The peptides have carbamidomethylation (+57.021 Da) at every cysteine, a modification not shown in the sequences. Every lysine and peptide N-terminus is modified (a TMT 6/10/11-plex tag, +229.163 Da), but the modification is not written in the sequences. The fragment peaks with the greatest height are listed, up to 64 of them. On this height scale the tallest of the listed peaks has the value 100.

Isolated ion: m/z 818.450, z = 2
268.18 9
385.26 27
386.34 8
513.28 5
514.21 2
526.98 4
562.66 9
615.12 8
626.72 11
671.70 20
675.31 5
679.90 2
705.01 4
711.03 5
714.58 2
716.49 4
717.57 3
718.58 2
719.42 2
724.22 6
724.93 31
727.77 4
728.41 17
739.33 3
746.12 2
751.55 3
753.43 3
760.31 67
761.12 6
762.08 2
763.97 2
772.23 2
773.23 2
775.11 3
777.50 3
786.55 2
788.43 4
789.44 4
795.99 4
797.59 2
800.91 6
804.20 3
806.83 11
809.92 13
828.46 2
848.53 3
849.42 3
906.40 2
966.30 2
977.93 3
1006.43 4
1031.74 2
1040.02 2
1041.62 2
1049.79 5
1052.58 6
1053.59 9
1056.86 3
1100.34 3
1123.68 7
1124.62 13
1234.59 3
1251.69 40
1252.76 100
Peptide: YVNLEGFAQPVAV
Certainty: moderate, 75%
Not ruled out: other (very low, 25%)
Observed mass: 1634.885 Da
Labelled peaks:
| m/z | ion |
|---|---|
| 385.26 | y4+ |
| 386.34 | y4+ iso1 |
| 513.28 | y5+ |
| 719.42 | b4+ |
| 788.43 | y8+ |
| 848.53 | b5+ |
| 1052.58 | b7+ |
| 1123.68 | b8+ |
| 1234.59 | b9-NH3+ |
| 1251.69 | b9+ |

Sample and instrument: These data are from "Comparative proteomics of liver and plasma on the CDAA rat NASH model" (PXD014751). The sample was sourced from Rattus norvegicus. Recorded for this sample: strain: Han Wistar (RjHan:WI); time: 12 weeks on diet; diet: CDAA and CSAA animals mixed in one TMT plex. The protease used was trypsin. The peptide ions were fragmented by CID; the mass spectrometer was Orbitrap Fusion Lumos. Fragments were measured at unit resolution, so match them within 0.5 m/z.